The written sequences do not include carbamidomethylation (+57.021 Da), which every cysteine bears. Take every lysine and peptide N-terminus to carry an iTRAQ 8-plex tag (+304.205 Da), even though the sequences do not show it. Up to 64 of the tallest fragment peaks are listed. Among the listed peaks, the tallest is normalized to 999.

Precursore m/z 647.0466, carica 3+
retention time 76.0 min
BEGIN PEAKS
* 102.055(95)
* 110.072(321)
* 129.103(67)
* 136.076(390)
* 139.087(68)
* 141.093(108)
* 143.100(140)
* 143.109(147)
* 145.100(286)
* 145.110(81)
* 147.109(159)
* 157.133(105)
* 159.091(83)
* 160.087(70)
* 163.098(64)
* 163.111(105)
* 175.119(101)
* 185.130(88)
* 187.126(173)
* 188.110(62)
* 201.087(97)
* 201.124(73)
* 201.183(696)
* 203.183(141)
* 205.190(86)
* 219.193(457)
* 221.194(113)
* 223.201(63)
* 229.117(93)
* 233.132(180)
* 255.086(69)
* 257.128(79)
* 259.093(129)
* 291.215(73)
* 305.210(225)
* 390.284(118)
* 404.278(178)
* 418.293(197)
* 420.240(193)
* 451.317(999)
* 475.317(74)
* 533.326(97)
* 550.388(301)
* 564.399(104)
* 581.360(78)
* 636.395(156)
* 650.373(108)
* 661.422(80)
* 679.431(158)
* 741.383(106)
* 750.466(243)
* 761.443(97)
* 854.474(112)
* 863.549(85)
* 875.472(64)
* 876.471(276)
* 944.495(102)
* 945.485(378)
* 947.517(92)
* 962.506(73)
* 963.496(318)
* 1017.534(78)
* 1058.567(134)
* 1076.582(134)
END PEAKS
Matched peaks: 451.317 y1 +K; 550.388 y2 +V; 679.431 y3 +E; 750.466 y4 +A; 863.549 y5 +I; 420.240 b1 +N[Deamidated]; 533.326 b2 +L; 761.443 b4 +DL; 876.471 b5 +D; 963.496 b6 +S; 1076.582 b7 +I; 661.422 y3-18; 945.485 b6-18; 1058.567 b7-18; 102.055 E immonium
Sequences that fit:
  N[Deamidated]LDLDSIIAEVK | almost certain, 99%
Modifications: deamidation on N1
Theoretical neutral mass: 1938.1135 Da
Error: +2.3 ppm
Explained intensity: 34%
Backbone bonds with an ion: 10 of 11
Observed mass: 1938.118 Da

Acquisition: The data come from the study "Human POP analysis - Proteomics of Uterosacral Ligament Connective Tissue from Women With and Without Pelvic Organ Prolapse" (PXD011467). The specimen is from Homo sapiens. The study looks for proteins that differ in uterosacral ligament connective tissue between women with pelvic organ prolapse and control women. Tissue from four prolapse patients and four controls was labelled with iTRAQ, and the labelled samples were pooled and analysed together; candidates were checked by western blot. Sample details: material: uterosacral ligament connective tissue. The proteins underwent trypsin digestion. The data come from Q Exactive.